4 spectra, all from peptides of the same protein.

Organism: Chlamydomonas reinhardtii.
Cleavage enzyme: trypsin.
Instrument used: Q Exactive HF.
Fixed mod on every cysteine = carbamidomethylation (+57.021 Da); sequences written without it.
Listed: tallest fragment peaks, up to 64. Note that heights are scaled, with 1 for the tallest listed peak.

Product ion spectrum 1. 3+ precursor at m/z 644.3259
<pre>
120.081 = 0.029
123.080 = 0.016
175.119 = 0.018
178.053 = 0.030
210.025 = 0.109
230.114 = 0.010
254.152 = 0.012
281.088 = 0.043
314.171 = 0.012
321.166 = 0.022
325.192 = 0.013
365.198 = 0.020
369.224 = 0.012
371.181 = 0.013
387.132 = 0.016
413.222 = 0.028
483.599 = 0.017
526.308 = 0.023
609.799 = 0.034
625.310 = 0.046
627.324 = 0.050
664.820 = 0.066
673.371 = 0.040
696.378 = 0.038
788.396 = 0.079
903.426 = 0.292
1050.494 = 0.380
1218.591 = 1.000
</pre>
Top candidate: LGTALEQPAFDDFLTHR
Confidence: firm, 99%
Annotated peaks:
* 120.081 = immonium F
* 175.119 = y1
* 230.114 = GTA internal
* 254.152 = b3-H2O
* 314.171 = ALE internal
* 325.192 = b4-H2O
* 413.222 = y3
* 526.308 = y4
* 609.799 = y10++
* 664.820 = y11-H2O++
* 673.371 = y5
* 788.396 = y6
* 903.426 = y7
* 1050.494 = y8
* 1218.591 = y10

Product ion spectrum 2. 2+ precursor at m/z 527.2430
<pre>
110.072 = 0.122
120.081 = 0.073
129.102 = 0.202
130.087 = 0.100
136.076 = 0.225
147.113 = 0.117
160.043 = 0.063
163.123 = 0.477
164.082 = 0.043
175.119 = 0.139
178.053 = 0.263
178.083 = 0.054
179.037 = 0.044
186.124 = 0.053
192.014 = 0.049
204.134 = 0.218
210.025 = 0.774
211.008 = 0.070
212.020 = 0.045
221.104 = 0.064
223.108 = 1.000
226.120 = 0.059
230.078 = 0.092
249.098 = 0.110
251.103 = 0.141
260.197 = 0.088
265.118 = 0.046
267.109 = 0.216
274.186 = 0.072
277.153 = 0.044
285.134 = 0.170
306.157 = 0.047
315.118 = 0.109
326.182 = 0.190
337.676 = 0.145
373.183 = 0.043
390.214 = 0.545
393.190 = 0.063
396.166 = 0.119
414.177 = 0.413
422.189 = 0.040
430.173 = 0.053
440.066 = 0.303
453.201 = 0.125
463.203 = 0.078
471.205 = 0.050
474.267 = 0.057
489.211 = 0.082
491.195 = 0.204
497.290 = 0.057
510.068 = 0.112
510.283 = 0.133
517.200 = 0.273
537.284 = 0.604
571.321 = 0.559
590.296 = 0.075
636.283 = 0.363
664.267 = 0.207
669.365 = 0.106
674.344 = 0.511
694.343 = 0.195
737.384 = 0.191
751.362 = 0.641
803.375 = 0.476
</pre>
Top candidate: SYEHFWGK
Confidence: firm, 99%
Annotated peaks:
* 110.072 = immonium H
* 120.081 = immonium F
* 129.102 = y1-H2O
* 130.087 = y1-NH3
* 136.076 = immonium Y
* 147.113 = y1
* 186.124 = y2-H2O
* 204.134 = y2
* 223.108 = a2
* 251.103 = b2
* 337.676 = y5++
* 373.183 = y3-NH3
* 390.214 = y3
* 393.190 = y6-H2O++
* 396.166 = EHF-H2O internal
* 414.177 = EHF internal
* 430.173 = YEH internal
* 489.211 = a4
* 517.200 = b4
* 537.284 = y4
* 664.267 = b5
* 674.344 = y5
* 803.375 = y6

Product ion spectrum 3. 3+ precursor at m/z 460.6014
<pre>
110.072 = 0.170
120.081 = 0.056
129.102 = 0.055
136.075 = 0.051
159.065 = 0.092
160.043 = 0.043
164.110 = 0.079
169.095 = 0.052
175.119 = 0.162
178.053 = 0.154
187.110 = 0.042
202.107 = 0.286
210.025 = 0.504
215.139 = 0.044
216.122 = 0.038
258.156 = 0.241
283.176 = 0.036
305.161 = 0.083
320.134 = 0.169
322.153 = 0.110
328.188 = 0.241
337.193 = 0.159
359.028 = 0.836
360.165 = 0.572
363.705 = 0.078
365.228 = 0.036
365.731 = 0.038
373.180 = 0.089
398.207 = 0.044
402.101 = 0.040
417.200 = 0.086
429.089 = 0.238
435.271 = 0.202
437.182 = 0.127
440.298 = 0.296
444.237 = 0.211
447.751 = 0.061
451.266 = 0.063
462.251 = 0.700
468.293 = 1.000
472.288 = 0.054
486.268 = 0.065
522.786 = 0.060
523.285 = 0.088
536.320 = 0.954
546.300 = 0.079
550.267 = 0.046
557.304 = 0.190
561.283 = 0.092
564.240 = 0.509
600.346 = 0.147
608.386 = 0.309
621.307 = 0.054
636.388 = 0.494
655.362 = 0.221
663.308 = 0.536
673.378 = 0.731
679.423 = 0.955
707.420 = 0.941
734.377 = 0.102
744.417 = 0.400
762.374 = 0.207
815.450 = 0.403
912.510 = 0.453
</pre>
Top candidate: RTPLPAAHTLFR
Confidence: firm, 99%
Annotated peaks:
* 110.072 = immonium H
* 120.081 = immonium F
* 169.095 = PA internal
* 175.119 = y1
* 215.139 = TL internal
* 258.156 = b2
* 283.176 = b5++
* 305.161 = y2-NH3
* 328.188 = y5-H2O++
* 337.193 = y5++
* 363.705 = y6-H2O++
* 435.271 = y3
* 440.298 = a4
* 447.751 = y8-H2O++
* 451.266 = b4-NH3
* 468.293 = b4
* 536.320 = y4
* 608.386 = a6
* 636.388 = b6
* 655.362 = y5-H2O
* 673.378 = y5
* 679.423 = a7
* 707.420 = b7
* 744.417 = y6
* 815.450 = y7
* 912.510 = y8

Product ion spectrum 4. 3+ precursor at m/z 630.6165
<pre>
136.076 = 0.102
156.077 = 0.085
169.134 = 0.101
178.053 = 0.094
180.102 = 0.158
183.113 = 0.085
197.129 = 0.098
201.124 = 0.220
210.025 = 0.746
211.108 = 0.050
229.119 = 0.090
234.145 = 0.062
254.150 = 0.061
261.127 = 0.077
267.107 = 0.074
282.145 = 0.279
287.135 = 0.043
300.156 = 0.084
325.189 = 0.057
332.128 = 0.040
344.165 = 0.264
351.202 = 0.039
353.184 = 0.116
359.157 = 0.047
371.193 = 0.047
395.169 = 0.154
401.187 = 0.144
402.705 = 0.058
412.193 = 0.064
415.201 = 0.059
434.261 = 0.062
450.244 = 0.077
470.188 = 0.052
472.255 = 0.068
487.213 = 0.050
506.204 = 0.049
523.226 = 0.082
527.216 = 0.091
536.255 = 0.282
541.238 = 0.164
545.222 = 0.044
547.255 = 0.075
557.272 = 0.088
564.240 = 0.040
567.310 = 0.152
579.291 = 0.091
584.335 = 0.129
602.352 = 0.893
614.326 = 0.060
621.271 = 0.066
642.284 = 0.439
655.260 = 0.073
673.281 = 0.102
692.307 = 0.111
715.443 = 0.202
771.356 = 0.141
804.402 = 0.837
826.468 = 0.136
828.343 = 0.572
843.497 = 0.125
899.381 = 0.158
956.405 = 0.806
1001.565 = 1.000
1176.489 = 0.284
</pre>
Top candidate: EVAAPVM[Oxidation]GYGAGETEQQH
Confidence: firm, 99%
Annotated peaks:
* 136.076 = immonium Y
* 156.077 = y1
* 201.124 = a2
* 211.108 = b2-H2O
* 229.119 = b2
* 267.107 = y2-NH3
* 282.145 = b3-H2O
* 300.156 = b3
* 344.165 = PVM[Oxidation] internal
* 353.184 = b4-H2O
* 359.157 = TEQ internal
* 371.193 = b4
* 395.169 = y3-NH3
* 401.187 = PVM[Oxidation]G internal
* 412.193 = y3
* 415.201 = APVM[Oxidation] internal
* 470.188 = y9-NH3++
* 487.213 = TEQQ internal
* 523.226 = y4-H2O
* 541.238 = y4
* 567.310 = b6
* 621.271 = PVM[Oxidation]GYG internal
* 642.284 = y5
* 771.356 = b8
* 828.343 = y7
* 899.381 = y8
* 956.405 = y9
* 1176.489 = y11

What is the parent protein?
Glycosyltransferase subfamily 4-like N-terminal domain-containing protein (CHLRE_12g516550v5, A0A2K3D3T2).

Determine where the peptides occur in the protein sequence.
SYEHFWGK (64-71), RTPLPAAHTLFR (108-119), LGTALEQPAFDDFLTHR (121-137), EVAAPVMGYGAGETEQQH (375-392).

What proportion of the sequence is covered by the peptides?
That is 55 of 392 residues, so 14%.